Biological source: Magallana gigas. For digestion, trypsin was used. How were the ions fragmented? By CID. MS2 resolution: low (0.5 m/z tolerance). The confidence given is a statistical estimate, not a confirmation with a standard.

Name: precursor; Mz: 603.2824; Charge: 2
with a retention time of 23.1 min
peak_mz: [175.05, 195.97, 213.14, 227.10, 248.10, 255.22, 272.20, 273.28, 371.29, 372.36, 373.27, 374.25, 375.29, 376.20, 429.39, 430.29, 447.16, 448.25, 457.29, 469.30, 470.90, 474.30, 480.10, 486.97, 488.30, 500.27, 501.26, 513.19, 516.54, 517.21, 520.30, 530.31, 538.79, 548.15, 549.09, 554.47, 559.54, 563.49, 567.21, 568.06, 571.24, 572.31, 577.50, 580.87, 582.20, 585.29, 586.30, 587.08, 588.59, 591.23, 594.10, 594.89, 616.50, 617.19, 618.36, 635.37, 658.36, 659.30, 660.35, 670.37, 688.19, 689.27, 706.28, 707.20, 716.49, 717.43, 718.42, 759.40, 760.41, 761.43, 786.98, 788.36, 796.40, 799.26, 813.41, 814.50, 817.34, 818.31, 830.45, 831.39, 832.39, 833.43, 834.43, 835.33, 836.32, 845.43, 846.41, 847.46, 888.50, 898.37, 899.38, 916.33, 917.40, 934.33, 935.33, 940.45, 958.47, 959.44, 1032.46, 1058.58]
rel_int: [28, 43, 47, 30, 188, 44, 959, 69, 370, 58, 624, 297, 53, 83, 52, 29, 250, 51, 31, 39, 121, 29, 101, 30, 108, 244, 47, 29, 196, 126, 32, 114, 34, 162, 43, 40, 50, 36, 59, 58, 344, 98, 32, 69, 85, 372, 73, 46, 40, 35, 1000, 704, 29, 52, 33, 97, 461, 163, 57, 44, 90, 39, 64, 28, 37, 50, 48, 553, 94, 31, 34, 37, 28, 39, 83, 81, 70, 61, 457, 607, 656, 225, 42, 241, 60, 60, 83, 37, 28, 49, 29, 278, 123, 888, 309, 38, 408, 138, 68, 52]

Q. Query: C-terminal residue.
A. R = arginine.

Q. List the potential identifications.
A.
#1 SC(+57.02)QATSAEVPR [almost certain]

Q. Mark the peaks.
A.
y1+ 175.05
b2+ 248.10
y2-NH3+ 255.22
y2+ 272.20
y3+ 371.29
y3+ M+1 372.36
b3+ 376.20
b4+ 447.16
b4+ M+1 448.25
y9-H2O++ 470.90
y9++ 480.10
y4+ 500.27
y4+ M+1 501.26
b5+ 548.15
b5+ M+1 549.09
y5+ 571.24
y5+ M+1 572.31
p-H2O++ 594.10
b6-H2O+ 617.19
b6+ 635.37
y6+ 658.36
y6+ M+1 659.30
b7-H2O+ 688.19
b7+ 706.28
b7+ M+1 707.20
y7+ 759.40
y7+ M+1 760.41
y8-NH3+ 813.41
b8-H2O+ 817.34
y8+ 830.45
b8+ 835.33
b8+ M+1 836.32
b9-H2O+ 916.33
b9+ 934.33
b9+ M+1 935.33
y9-H2O+ 940.45
y9+ 958.47
y9+ M+1 959.44

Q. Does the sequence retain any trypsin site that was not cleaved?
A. Missed sites: 0.